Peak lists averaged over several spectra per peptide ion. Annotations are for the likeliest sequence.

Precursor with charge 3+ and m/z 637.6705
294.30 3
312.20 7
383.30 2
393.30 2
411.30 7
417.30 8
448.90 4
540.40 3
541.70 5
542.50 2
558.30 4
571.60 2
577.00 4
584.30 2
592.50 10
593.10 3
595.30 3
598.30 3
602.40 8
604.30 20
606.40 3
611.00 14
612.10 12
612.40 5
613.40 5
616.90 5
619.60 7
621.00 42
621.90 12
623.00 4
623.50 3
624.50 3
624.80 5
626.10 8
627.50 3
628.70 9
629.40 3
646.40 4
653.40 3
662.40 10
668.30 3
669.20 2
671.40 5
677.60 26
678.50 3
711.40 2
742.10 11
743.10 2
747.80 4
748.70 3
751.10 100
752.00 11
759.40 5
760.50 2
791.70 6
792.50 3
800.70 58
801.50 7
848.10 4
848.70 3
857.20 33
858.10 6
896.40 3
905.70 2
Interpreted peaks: 312.20 (b3), 411.30 (b4), 417.30 (y3), 558.30 (b5), 592.50 (y10++), 604.30 (y16+++), 621.00 (y11++), 646.40 (y5), 671.40 (b6), 677.60 (y12++), 742.10 (y13-H2O++), 751.10 (y13++), 759.40 (y6), 760.50 (y6 M+1), 800.70 (y14++), 857.20 (y15++)
Rank 1: TPIVFIGTGEHINDLER (99%)
Elemental formula: C85H135N23O27
Monoisotopic mass: 1909.9898 Da
Intensity explained: 60%
Bonds covered: 10 of 16
Protein match: Signal recognition particle subunit SRP54 (srp54, P21565)
Location: 268-284
Residues the ladder does not order: T8-H11, N13-D14, L15-R17

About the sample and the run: The analysed material came from Schizosaccharomyces pombe. Fragmentation: CID. Fragment tolerance: 0.5 m/z.